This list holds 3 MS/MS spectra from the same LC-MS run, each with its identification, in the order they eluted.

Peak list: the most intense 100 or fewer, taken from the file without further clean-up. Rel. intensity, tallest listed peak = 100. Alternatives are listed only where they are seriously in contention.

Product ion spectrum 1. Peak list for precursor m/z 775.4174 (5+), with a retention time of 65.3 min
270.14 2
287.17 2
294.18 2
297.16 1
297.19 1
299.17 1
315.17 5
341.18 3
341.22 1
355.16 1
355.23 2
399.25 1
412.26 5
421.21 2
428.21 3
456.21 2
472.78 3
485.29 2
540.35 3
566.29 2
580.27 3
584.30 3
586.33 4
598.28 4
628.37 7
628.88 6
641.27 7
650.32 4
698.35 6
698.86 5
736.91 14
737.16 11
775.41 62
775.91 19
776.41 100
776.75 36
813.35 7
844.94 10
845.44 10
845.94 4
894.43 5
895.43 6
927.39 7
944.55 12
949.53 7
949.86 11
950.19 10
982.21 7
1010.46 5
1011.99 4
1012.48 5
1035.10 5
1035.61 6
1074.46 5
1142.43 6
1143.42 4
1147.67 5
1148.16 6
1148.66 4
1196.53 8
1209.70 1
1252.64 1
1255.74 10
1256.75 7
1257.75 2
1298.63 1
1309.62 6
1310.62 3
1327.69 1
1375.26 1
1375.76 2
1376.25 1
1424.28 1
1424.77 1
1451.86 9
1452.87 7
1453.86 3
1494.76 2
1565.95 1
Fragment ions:
| m/z | ion |
|---|---|
| 412.26 | y4 |
| 540.35 | y5 |
| 399.25 | y8^2 |
| 944.55 | y9 |
| 472.78 | y9^2 |
| 1255.74 | y12 |
| 628.37 | y12^2 |
| 1451.86 | y14 |
| 1035.10 | y20^2 |
| 1147.67 | y22^2 |
| 1375.26 | y27^2 |
| 949.53 | y28^3 |
| 315.17 | b4 |
| 584.30 | b7 |
| 297.16 | b4-18 |
| 566.29 | b7-18 |
| 287.17 | a4 |
| 270.14 | internal-APT |
| 294.18 | internal-PVP |
| 341.18 | internal-TAAP |
| 355.16 | internal-PEGA |
| 421.21 | internal-PPPE |
| 428.21 | internal-PTAAS |
| 456.21 | internal-PEGAT |
| 628.88 | y12^2 M+1 |
| 949.86 | y28^3 M+1 |
| 950.19 | y28^3 M+2 |
| 1035.61 | y20^2 M+1 |
| 1256.75 | y12 M+1 |
| 1257.75 | y12 M+2 |
| 1375.76 | y27^2 M+1 |
| 1376.25 | y27^2 M+2 |
| 1452.87 | y14 M+1 |
| 1453.86 | y14 M+2 |
Best match: ATAAPTAASSTPPPEGATPQPGVHNLPVPTLFGTVKPAPK
How sure: 0.90

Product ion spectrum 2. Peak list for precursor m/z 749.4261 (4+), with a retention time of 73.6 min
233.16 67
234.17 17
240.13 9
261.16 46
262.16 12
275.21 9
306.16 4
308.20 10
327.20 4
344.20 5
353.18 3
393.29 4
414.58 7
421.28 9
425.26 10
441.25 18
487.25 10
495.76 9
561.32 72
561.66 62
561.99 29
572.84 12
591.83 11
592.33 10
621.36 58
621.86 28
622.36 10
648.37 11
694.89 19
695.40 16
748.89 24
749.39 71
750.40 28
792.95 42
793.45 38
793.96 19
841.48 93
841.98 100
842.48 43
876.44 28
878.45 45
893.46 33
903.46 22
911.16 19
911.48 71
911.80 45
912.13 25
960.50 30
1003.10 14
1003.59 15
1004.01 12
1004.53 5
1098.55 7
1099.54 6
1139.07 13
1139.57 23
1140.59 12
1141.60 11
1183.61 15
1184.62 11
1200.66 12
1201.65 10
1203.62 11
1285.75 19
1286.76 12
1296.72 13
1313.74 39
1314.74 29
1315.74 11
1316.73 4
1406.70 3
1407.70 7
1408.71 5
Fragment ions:
| m/z | ion |
|---|---|
| 425.26 | y7^2 |
| 572.84 | y10^2 |
| 621.36 | y11^2 |
| 414.58 | y11^3 |
| 694.89 | y12^2 |
| 792.95 | y14^2 |
| 841.48 | y15^2 |
| 561.32 | y15^3 |
| 1003.10 | y18^2 |
| 893.46 | b8 |
| 495.76 | b9^2 |
| 1200.66 | b11 |
| 1313.74 | b12 |
| 876.44 | b8-17 |
| 487.25 | b9-17^2 |
| 591.83 | b11-18^2 |
| 1296.72 | b12-17 |
| 648.37 | b12-18^2 |
| 1285.75 | a12 |
| 308.20 | internal-PPL |
| 344.20 | internal-PVF |
| 421.28 | internal-PPLL |
| 441.25 | internal-PPVF |
| 561.66 | y15^3 M+1 |
| 561.99 | y15^3 M+2 |
| 592.33 | b11-18^2 M+1 |
| 621.86 | y11^2 M+1 |
| 622.36 | y11^2 M+2 |
| 695.40 | y12^2 M+1 |
| 793.45 | y14^2 M+1 |
| 793.96 | y14^2 M+2 |
| 841.98 | y15^2 M+1 |
| 842.48 | y15^2 M+2 |
| 1003.59 | y18^2 M+1 |
| 1201.65 | b11 M+1 |
| 1286.76 | a12 M+1 |
| 1314.74 | b12 M+1 |
| 1315.74 | b12 M+2 |
Best match: QGPPRPPYPPLLPPVFPPPTPPPQVRR
How sure: 0.90

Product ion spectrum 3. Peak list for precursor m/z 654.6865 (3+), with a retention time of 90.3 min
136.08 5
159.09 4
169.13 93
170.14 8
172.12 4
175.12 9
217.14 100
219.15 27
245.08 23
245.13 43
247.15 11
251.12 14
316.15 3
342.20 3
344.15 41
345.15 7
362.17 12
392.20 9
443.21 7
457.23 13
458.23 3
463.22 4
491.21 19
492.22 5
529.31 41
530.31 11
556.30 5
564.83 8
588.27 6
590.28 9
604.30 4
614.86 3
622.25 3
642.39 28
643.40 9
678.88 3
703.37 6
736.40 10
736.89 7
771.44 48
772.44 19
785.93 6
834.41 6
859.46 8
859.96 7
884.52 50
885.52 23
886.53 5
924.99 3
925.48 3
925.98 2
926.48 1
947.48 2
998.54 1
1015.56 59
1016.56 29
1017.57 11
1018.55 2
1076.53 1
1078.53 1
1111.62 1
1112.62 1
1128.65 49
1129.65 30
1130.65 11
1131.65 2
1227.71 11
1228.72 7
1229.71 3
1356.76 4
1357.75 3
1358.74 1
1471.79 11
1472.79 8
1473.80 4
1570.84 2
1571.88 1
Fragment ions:
| m/z | ion |
|---|---|
| 175.12 | y1 |
| 529.31 | y4 |
| 642.39 | y5 |
| 771.44 | y6 |
| 884.52 | y7 |
| 1015.56 | y8 |
| 1128.65 | y9 |
| 564.83 | y9^2 |
| 1227.71 | y10 |
| 1356.76 | y11 |
| 678.88 | y11^2 |
| 1471.79 | y12 |
| 736.40 | y12^2 |
| 785.93 | y13^2 |
| 859.46 | y14^2 |
| 924.99 | y15^2 |
| 245.13 | b2 |
| 392.20 | b3 |
| 834.41 | b7 |
| 947.48 | b8 |
| 1078.53 | b9 |
| 998.54 | y8-17 |
| 1111.62 | y9-17 |
| 217.14 | a2 |
| 219.15 | internal-FV-28 |
| 245.08 | internal-DE |
| 247.15 | internal-FV |
| 342.20 | internal-EVL |
| 344.15 | internal-VDE |
| 362.17 | internal-FVD |
| 443.21 | internal-VDEV |
| 457.23 | internal-DEVL |
| 491.21 | internal-FVDE |
| 345.15 | internal-VDE M+1 |
| 458.23 | internal-DEVL M+1 |
| 492.22 | internal-FVDE M+1 |
| 530.31 | y4 M+1 |
| 643.40 | y5 M+1 |
| 736.89 | y12^2 M+1 |
| 772.44 | y6 M+1 |
| 859.96 | y14^2 M+1 |
| 885.52 | y7 M+1 |
| 886.53 | y7 M+2 |
| 925.48 | y15^2 M+1 |
| 925.98 | y15^2 M+2 |
| 926.48 | y15^2 M+3 |
| 1016.56 | y8 M+1 |
| 1017.57 | y8 M+2 |
| 1112.62 | y9-17 M+1 |
| 1129.65 | y9 M+1 |
| 1130.65 | y9 M+2 |
| 1131.65 | y9 M+3 |
| 1228.72 | y10 M+1 |
| 1472.79 | y12 M+1 |
| 1473.80 | y12 M+2 |
Best match: IMFVDEVLMIELPKER
How sure: 0.99

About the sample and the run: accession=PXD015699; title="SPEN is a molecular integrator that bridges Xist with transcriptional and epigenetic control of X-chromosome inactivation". Source species: Mus musculus. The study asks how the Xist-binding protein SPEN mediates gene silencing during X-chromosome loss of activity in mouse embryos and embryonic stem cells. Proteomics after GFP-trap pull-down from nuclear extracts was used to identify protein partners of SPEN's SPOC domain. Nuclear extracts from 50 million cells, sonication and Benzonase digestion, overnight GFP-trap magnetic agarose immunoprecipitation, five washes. Experimental condition: material: nuclear extract; extract: GFP-trap immunoprecipitate. Digestion enzyme: trypsin. Recorded with HCD fragmentation (instrument: Q Exactive HF-X).